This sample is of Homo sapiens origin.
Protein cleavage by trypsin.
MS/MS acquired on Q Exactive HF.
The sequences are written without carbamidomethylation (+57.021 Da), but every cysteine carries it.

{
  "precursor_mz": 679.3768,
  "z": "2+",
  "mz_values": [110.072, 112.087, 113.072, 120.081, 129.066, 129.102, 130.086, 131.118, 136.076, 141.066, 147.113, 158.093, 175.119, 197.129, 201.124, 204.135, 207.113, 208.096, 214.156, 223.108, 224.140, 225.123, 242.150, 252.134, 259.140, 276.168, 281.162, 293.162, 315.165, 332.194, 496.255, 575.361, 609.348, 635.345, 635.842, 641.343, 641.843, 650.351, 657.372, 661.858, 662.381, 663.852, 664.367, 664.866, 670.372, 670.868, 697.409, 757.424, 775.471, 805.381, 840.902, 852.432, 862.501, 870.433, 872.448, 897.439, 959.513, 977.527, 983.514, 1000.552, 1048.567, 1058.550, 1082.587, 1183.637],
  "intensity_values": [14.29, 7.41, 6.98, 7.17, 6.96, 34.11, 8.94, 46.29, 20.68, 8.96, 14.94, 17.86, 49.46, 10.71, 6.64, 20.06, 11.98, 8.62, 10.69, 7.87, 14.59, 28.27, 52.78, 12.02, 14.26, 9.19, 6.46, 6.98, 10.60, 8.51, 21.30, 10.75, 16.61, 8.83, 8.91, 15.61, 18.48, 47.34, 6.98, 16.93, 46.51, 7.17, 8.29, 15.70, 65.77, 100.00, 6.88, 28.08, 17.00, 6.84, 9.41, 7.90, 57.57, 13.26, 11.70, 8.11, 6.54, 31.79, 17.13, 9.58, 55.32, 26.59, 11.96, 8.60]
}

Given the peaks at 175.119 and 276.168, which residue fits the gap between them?
Subtraction gives 101.049, which matches the residue mass of threonine (T) (101.048).

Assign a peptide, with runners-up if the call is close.
[Gln->pyro-Glu]-QLTWASISLVTR (prob. 0.95)

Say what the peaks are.
175.119 → y1
276.168 → y2
575.361 → y5
775.471 → y7
225.123 → b2
870.433 → b8
983.514 → b9
1082.587 → b10
1183.637 → b11
158.093 → y1-NH3
259.140 → y2-NH3
207.113 → b2-H2O
208.096 → b2-NH3
852.432 → b8-H2O
197.129 → a2
670.372 → precursor-H2O++
670.868 → precursor-NH3++
112.087 → immonium R-NH3

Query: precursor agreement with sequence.
Since the calculated m/z is 679.3774, the error works out to -0.8 ppm.

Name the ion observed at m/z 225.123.
m/z 225.123, ion b2, the first 2 residues (QL), charge 1+.